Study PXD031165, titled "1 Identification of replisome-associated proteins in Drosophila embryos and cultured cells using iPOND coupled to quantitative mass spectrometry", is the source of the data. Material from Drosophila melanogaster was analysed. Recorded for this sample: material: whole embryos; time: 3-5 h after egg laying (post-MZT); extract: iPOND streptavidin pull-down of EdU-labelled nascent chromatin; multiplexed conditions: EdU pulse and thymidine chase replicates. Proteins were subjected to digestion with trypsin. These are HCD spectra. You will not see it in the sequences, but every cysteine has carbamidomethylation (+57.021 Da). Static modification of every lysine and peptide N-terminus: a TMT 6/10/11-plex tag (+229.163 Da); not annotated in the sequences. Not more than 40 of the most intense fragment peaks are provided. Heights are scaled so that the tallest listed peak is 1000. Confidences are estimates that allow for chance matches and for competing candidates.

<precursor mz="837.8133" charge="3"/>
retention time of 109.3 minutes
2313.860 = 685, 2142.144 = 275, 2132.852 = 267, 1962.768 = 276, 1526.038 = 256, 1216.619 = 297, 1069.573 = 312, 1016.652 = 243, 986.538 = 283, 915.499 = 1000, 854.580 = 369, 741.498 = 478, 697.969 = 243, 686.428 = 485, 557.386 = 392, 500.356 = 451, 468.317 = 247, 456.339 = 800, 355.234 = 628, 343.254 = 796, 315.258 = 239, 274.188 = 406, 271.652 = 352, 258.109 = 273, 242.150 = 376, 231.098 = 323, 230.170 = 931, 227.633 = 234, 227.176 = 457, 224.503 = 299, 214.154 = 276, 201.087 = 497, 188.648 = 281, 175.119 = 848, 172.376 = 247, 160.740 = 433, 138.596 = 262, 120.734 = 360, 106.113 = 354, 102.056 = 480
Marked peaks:
102.056	Imm-E
175.119	y1+
201.087	internal EA
214.154	internal QL-CO
227.176	internal LL
230.170	whole tag
231.098	internal TE
242.150	internal QL
258.109	internal EQ
274.188	y2+
315.258	a1+
343.254	b1+
355.234	internal QLL
456.339	b2+
468.317	internal QLLL
500.356	y4+
557.386	b3+
686.428	b4+
741.498	y6+
854.580	y7+
915.499	b6+
986.538	b7+
1069.573	b8-H2O+
1216.619	b9+
Leading candidate: LLTENDATEAEQLLLQLLVR (99%)
Mods: only the fixed ones; Elemental formula: C108[13C]4H192N27[15N]O36; Calculated monoisotopic mass: 2510.4159 Da; Explained intensity: 70%; Backbone bonds with an ion: 12 of 19; From protein: Telomere-associated protein RIF1 (Rif1, Q9XZ34); Protein's organism: Drosophila melanogaster; Precursor neutral mass: 2510.418 Da